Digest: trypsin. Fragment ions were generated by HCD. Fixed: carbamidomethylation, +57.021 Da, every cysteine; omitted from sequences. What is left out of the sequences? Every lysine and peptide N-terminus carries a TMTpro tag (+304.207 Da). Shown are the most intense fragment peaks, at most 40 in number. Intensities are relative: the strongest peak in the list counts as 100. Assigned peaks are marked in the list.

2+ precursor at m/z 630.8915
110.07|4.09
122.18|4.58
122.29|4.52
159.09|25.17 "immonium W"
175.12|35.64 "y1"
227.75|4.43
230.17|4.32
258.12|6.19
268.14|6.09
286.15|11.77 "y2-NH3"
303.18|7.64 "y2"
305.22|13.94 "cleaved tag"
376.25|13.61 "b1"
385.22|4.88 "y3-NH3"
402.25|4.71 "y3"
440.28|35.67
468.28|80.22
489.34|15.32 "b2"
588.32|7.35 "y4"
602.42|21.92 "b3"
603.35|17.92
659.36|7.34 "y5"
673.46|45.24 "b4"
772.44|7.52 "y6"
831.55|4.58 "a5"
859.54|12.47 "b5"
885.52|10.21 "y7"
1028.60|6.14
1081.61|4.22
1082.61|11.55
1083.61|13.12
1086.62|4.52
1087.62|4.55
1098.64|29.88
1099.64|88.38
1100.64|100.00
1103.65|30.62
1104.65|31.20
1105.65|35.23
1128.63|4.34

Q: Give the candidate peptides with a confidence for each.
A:
1. ALLAWVQR (prob. 0.99)

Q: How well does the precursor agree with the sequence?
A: The computed m/z is 630.8910; the error is therefore +0.8 ppm.

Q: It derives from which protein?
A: Calmin (CLMN, Q96JQ2), residues 192 to 199.

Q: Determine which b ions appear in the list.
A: b1, b2, b3, b4 and b5.

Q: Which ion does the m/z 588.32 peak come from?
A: Ion y4 is the peak at m/z 588.32: the last 4 residues (WVQR), charge 1+.